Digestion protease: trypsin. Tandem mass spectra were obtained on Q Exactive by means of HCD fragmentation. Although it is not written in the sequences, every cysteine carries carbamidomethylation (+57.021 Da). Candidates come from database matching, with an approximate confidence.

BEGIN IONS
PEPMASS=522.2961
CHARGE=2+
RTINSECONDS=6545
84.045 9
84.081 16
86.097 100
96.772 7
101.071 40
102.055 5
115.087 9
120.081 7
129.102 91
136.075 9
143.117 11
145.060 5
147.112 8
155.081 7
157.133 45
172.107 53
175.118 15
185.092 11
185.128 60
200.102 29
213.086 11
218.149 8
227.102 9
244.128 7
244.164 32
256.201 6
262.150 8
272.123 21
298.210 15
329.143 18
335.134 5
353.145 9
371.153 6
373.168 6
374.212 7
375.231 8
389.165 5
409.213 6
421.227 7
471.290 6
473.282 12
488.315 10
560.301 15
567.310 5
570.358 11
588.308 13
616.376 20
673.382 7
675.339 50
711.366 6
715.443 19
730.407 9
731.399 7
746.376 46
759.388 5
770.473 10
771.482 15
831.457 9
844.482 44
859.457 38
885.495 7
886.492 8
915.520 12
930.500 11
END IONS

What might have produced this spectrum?
LALASDVAQR (99%)

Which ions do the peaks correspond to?
- 84.045: Imm-Q-NH3
- 86.097: Imm-L/I
- 101.071: Imm-Q
- 157.133: a_2+
- 175.118: y_1+
- 185.128: b_2+
- 298.210: b_3+
- 373.168: int. ASDV
- 374.212: y_3+
- 421.227: y_8-H2O++
- 473.282: y_4+
- 588.308: y_5+
- 675.339: y_6+
- 746.376: y_7+
- 859.457: y_8+
- 930.500: y_9+

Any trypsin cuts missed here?
None.

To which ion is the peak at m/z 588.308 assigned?
The signal at m/z 588.308 corresponds to y_5+, namely the last 5 residues (DVAQR), charge 1+.

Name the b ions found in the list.
b2 and b3.